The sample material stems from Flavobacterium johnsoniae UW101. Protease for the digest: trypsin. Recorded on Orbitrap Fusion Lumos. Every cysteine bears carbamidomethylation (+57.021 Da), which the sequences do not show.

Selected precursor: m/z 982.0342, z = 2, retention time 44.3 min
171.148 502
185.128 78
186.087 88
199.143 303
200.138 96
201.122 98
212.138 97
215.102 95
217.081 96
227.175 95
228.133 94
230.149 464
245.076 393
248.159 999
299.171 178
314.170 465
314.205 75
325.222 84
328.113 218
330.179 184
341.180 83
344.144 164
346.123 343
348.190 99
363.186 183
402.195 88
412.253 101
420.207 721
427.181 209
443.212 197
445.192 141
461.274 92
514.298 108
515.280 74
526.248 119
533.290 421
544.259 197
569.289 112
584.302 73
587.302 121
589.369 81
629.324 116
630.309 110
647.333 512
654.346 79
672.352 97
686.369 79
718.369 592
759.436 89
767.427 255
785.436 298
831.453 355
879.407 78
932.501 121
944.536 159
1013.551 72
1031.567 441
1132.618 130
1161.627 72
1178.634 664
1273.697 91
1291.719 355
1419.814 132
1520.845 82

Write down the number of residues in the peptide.
Residue count: 18.

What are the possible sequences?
{"VVDETKLFSLLANIGDTK": "99%"}

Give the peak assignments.
a2+ at 171.15 | internal-LA at 185.13 | internal-AN at 186.09 | b2+ at 199.14 | internal-NI-CO at 200.14 | internal-SL at 201.12 | internal-VD at 215.10 | internal-DT at 217.08 | internal-LL at 227.18 | internal-NI at 228.13 | y2-H2O+ at 230.15 | internal-DE at 245.08 | y2+ at 248.16 | internal-LAN at 299.17 | b3+ at 314.17 | internal-SLL at 314.21 | internal-DET-H2O at 328.11 | internal-LFS-H2O at 330.18 | internal-VDE at 344.14 | internal-DET at 346.12 | internal-LFS at 348.19 | y3+ at 363.19 | y4-H2O+ at 402.20 | internal-LLAN at 412.25 | y4+ at 420.21 | b4+ at 443.21 | internal-VDET at 445.19 | internal-LFSL at 461.27 | y5-H2O+ at 515.28 | b5-H2O+ at 526.25 | y5+ at 533.29 | b5+ at 544.26 | y6-H2O+ at 629.32 | y6-NH3+ at 630.31 | y6+ at 647.33 | b6-H2O+ at 654.35 | b6+ at 672.35 | y7+ at 718.37 | b7-H2O+ at 767.43 | b7+ at 785.44 | y8+ at 831.45 | b8+ at 932.50 | y9+ at 944.54 | y10-H2O+ at 1013.55 | y10+ at 1031.57 | b10+ at 1132.62 | y11+ at 1178.63 | y12-H2O+ at 1273.70 | y12+ at 1291.72 | y13+ at 1419.81

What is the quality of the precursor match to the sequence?
Error in ppm: -6.9 (calculated m/z 982.0410).

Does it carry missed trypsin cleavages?
The missed-cleavage count is 1, with no cut after K6.

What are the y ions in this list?
y2, y3, y4, y5, y6, y7, y8, y9, y10, y11, y12 and y13.

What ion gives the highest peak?
The peak at m/z 248.159 is assigned to y2+, which represents the last 2 residues (TK), charge 1+.